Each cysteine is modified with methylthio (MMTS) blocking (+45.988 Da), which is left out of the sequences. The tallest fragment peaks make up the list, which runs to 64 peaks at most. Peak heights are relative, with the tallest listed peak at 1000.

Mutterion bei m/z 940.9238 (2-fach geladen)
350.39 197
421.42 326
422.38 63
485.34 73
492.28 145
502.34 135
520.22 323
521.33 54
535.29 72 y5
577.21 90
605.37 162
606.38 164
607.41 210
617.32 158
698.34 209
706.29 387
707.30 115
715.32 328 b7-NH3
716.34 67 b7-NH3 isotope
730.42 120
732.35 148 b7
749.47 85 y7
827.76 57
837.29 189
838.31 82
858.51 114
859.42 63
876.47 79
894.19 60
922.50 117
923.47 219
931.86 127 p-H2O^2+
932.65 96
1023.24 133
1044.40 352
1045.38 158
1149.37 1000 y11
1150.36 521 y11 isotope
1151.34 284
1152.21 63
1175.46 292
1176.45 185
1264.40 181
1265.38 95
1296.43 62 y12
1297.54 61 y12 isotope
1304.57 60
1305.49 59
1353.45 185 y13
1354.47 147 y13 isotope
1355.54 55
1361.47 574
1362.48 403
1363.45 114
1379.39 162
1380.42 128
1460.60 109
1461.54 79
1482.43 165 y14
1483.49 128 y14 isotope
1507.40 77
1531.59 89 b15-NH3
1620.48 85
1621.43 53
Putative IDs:
1. ANNVEGFPDGMTIDSEGK (confidence 90%)
Monoisotopic mass: 1879.8258 Da
Precursor mass error: +3.8 ppm
Intensity explained: 29%
Cleavages seen: 6 of 17
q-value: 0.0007
From protein: Regucalcin (BEMITA_LOCUS8780, A0A9P0AGF3)
Residues: 234-251
Taxon: Bemisia tabaci
Measured neutral mass: 1879.833 Da

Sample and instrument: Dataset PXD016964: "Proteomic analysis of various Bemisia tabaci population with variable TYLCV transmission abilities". The sample originates from Bemisia tabaci. enzyme=trypsin. Note that the instrument was LTQ Orbitrap Velos. Fragment masses are of low resolution, good to about 0.5 m/z.